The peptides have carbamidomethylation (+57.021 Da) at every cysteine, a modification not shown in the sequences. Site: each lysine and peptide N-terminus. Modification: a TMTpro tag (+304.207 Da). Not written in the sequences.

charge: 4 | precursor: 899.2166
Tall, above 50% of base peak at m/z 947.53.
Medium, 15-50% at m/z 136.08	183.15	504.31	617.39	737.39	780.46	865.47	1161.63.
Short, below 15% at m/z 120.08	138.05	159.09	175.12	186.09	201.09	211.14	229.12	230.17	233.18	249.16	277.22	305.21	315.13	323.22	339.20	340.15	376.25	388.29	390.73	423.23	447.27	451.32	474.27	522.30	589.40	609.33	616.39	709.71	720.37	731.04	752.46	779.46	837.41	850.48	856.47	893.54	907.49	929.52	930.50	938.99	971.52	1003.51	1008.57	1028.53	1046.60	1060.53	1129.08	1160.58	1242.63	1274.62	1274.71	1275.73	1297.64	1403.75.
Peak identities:
m/z 120.08: Imm-F
m/z 136.08: Imm-Y
m/z 175.12: y(1)
m/z 183.15: internal-PI-CO
m/z 186.09: internal-NA
m/z 201.09: internal-AE
m/z 211.14: internal-PI
m/z 229.12: internal-ID
m/z 305.21: tag ion
m/z 315.13: internal-ENA
m/z 339.20: internal-PIQ
m/z 376.25: b(1)
m/z 423.23: y(3)
m/z 474.27: y(8)²⁺
m/z 504.31: b(2)
m/z 522.30: y(4)
m/z 589.40: a(3)
m/z 609.33: y(5)
m/z 617.39: b(3)
m/z 720.37: y(6)-NH3
m/z 737.39: y(6)
m/z 752.46: a(4)
m/z 780.46: b(4)
m/z 837.41: internal-DCEK
m/z 850.48: y(7)
m/z 856.47: b(9)-H2O²⁺
m/z 865.47: b(9)²⁺
m/z 893.54: b(5)
m/z 929.52: y(8)-H2O
m/z 930.50: y(8)-NH3
m/z 938.99: b(10)²⁺
m/z 947.53: y(8)
m/z 1003.51: b(11)²⁺
m/z 1008.57: b(6)
m/z 1046.60: y(9)
m/z 1060.53: b(12)²⁺
m/z 1160.58: b(14)²⁺
m/z 1161.63: y(10)
m/z 1274.62: b(16)²⁺
m/z 1274.71: y(11)
m/z 1297.64: b(8)
m/z 1403.75: y(12)
First choice: AQLYIDCEKM[+15.9949]ENAELDVPIQSVFTR
Match confidence: 99%
Monoisotopic mass: 3592.8403 Da; Error: -0.8 ppm; Matched intensity: 84%; Bonds covered: 22 of 24; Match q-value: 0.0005; Protein match: Thrombospondin-1 (THBS1, P07996); Species: Homo sapiens; Order not fixed by the main ion series: C7-E8, F23-T24

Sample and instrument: Organism(s): Homo sapiens. Proteolysis: trypsin. Recorded with HCD fragmentation (instrument: Orbitrap Exploris 480).